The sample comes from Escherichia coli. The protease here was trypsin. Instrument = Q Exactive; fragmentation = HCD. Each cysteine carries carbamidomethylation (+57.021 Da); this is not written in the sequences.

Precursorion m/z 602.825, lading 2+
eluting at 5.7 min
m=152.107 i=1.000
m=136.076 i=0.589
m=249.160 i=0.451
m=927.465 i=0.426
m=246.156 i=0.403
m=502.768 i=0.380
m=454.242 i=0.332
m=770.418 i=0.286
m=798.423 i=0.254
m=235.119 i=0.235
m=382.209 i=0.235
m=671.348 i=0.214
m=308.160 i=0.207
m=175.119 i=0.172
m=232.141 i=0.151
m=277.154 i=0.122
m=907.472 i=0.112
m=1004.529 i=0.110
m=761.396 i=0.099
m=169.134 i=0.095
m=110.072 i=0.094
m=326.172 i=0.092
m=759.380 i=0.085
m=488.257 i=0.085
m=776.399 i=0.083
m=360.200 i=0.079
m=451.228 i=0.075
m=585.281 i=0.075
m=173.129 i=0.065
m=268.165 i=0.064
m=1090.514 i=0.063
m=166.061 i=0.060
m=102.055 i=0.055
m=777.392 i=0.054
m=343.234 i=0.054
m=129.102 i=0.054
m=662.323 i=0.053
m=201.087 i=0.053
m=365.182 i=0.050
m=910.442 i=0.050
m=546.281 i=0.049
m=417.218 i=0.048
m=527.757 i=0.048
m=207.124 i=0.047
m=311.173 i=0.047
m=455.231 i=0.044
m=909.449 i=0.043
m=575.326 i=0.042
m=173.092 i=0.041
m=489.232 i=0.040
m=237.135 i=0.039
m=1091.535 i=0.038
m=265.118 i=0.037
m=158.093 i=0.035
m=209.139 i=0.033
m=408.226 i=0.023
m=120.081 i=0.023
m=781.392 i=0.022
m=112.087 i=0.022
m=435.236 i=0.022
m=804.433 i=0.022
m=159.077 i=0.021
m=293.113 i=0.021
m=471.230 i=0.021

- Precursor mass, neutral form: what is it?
  Neutral mass = 2 × (m/z − 1.00728) = 1203.635 Da.

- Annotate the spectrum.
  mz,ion
175.119,y1 +R
246.156,y2 +A
671.348,y5 +NK(+68.03)D
770.418,y6 +V
907.472,y7 +H
454.242,y7^2+
1004.529,y8 +P
502.768,y8^2+
546.281,y9^2+ +S
435.236,b4
158.093,y1-NH3
173.129,a2
759.380,int. PHVNK(+68.03)D
110.072,immonium H
112.087,immonium R-NH3

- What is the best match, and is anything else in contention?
  ISPHVNK(+68.03)DAR
Chance of being right: 90%
Other possibilities: none

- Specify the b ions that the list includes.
  b4.